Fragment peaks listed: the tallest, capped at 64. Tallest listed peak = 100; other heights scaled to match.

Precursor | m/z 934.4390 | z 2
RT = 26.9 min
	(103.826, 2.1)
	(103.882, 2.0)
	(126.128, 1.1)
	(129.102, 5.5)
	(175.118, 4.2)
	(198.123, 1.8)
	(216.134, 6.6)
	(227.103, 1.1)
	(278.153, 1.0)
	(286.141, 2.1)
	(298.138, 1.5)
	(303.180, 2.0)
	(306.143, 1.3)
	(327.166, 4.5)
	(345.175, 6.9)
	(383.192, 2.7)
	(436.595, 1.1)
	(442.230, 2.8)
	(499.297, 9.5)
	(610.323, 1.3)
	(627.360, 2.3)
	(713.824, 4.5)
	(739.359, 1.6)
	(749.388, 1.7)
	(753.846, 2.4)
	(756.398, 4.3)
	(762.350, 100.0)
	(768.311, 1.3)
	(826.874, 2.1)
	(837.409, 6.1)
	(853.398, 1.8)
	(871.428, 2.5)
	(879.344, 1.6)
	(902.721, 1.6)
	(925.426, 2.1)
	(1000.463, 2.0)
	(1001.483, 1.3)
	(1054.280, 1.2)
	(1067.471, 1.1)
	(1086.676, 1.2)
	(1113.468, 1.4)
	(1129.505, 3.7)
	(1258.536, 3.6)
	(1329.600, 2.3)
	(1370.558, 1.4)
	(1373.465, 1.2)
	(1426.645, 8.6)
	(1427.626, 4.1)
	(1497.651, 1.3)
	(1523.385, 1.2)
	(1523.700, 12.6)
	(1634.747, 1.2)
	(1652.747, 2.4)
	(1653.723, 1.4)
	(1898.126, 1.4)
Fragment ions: y(1) 175.118; b(2)-18 198.123; b(2) 216.134; EP internal 227.103; PAE internal 298.138; y(2) 303.180; b(3)-18 327.166; b(3) 345.175; b(4) 442.230; y(4) 499.297; b(6) 610.323; y(5) 627.360; y(12)^2 713.824; b(7) 739.359; y(13)-17^2 753.846; y(6) 756.398; y(13)^2 762.350; y(14)^2 826.874; y(7) 871.428; prec-18^2 925.426; y(8) 1000.463; y(9) 1129.505; y(10) 1258.536; y(11) 1329.600; y(12) 1426.645; y(13) 1523.700; y(14)-18 1634.747; y(14) 1652.747
Proposed sequence: SKEPPAEEEDEQPVQR (confidence 99%)
Modified residues: none; Chemical formula: C77H122N22O32; Calculated mass: 1866.8595 Da; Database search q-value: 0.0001; Precursor neutral mass: 1866.863 Da; Order not shown by the fragments: S1-K2, P13-V14

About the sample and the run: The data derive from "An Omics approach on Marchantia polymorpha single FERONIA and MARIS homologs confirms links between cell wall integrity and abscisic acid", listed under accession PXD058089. Sample from Marchantia polymorpha. Thalli with rhizoids ground, urea/DTT extraction, chloroform-methanol precipitation, trypsin digest; pooled library SCX StageTip fractionation; EASY-nLC 1200 C18 nanoLC, Q Exactive Plus, data-dependent Top15 HCD. Conditions of this sample: run type: fraction series; material: thallus with rhizoids; pooled conditions: Tak-1, Tak-2, Mpfer-1, Mpmri-1; extract: strong cation exchange fractionation; fraction: SCX fraction 6. Digestion was done with trypsin. Acquisition details: instrument Q Exactive Plus, fragmentation HCD.